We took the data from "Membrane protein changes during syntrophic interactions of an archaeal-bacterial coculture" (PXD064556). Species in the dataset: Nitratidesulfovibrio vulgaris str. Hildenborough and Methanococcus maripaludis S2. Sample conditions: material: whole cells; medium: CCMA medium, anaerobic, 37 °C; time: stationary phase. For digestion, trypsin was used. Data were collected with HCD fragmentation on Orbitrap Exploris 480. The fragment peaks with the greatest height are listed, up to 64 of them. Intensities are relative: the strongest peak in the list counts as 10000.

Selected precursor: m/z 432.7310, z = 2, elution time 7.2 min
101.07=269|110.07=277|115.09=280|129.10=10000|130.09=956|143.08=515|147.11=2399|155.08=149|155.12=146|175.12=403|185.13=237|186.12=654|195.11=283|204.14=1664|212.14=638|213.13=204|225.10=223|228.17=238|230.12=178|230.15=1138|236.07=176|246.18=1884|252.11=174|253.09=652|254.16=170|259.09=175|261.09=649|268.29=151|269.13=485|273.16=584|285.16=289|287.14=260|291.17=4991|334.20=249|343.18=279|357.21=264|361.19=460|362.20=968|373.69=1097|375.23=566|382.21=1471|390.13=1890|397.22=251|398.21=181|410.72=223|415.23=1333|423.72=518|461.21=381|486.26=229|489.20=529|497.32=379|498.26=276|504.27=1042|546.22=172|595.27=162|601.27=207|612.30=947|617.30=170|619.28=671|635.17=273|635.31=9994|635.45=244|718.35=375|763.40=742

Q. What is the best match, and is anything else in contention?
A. TKMEEVK
Estimated confidence: very strong, 99%

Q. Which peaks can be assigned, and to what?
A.
- y1, 147.11
- y2, 246.18
- y3, 375.23
- y4, 504.27
- y5, 635.31
- y6, 763.40
- y6 2+, 382.21
- b2, 230.15
- b3, 361.19
- b5, 619.28
- b6, 718.35
- y1-H2O, 129.10
- y1-NH3, 130.09
- y2-H2O, 228.17
- y3-H2O, 357.21
- y4-H2O, 486.26
- y5-H2O, 617.30
- y6-NH3 2+, 373.69
- b2-H2O, 212.14
- b2-NH3, 213.13
- b3-H2O, 343.18
- b5-H2O, 601.27
- parent-H2O 2+, 423.72
- int. EE, 259.09
- int. ME, 261.09
- int. MEE, 390.13
- int. MEEV, 489.20

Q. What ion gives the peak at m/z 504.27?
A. The identity of the m/z 504.27 peak is y4: the last 4 residues (EEVK), charge 1+.

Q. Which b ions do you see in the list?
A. b2, b3, b5 and b6.

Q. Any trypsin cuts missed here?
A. Uncut after K2; total 1.